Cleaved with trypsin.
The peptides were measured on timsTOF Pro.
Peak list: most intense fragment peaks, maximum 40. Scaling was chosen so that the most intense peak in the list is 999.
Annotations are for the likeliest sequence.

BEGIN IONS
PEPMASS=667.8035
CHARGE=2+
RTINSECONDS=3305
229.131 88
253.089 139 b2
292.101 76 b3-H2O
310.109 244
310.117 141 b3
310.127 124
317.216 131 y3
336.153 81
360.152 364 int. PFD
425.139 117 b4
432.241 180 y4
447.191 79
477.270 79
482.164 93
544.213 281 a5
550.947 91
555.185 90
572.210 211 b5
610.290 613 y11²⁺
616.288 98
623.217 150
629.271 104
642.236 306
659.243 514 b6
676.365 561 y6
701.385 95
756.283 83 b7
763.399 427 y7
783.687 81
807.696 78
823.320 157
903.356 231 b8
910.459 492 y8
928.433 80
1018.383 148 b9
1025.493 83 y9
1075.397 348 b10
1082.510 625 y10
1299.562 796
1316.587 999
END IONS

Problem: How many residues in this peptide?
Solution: Peptide length = 12 residues.

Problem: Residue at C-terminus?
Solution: The residue is lysine (K).

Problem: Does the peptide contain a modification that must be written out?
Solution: No reportable modification.

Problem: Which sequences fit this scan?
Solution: DHGDFSPFDGLK, 99%

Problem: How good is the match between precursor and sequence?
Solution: -1.1 ppm, based on a calculated m/z of 667.8042.